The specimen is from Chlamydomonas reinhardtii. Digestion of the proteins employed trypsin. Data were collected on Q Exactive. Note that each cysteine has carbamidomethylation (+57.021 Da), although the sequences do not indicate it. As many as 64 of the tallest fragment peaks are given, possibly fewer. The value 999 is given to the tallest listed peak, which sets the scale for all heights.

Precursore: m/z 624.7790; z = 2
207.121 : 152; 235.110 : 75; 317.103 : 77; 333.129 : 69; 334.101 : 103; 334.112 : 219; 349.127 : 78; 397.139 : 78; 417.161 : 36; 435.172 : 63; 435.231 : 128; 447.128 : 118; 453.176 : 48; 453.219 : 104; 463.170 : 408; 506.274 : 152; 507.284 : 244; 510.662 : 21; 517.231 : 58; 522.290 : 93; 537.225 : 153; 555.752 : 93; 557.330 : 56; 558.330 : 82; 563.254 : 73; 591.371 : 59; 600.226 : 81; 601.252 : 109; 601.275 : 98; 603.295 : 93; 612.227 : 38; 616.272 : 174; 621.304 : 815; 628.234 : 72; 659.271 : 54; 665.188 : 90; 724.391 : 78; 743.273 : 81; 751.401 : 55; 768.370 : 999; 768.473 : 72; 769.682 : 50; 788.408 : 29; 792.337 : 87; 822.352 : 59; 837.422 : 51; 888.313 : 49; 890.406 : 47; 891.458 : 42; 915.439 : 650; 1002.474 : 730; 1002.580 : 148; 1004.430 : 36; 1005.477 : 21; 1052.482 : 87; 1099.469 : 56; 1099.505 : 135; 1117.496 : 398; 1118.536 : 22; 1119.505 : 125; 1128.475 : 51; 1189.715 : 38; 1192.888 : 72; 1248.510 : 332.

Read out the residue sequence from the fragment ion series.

Precursor m/z = 624.7790, charge = 2+, neutral mass = 1247.543 Da.

y ions: C-terminus first, starting mass water plus a proton (19.018):
y? 506.274: +487.256 = a gap, left open
y? 621.304: +115.030 = D
y? 768.370: +147.066 = F
y? 915.439: +147.069 = F
y? 1002.474: +87.035 = S
y? 1117.496: +115.022 = D
Last y ion to MH+: 131.05 = M

b series (read from the N-terminus; start 1.007, a proton):
b? 334.112: +333.105 = a gap (could be M(+15.99) + W, in either order)
b? 628.234: +294.122 = a gap (could be F + F, or F + M(+15.99), or M + Y, in either order)
b? 743.273: +115.039 = D
Final b -> MH+ less water: 487.27 = a gap, left open

These steps get as far as MDSFFD[487.256], leaving the gaps open.

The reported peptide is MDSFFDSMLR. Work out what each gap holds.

487.256 Da is SMLR, whose residues add up to 487.258.
Peptide mass: 1247.531 Da (calculated).

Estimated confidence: 99%
Fragment assignments:
235.110 → int(SF)
334.112 → b3
463.170 → b4-H2O
506.274 → y4
603.295 → y5-H2O
621.304 → y5
628.234 → b5
743.273 → b6
768.370 → y6
915.439 → y7
1002.474 → y8
1099.505 → y9-H2O
1117.496 → y9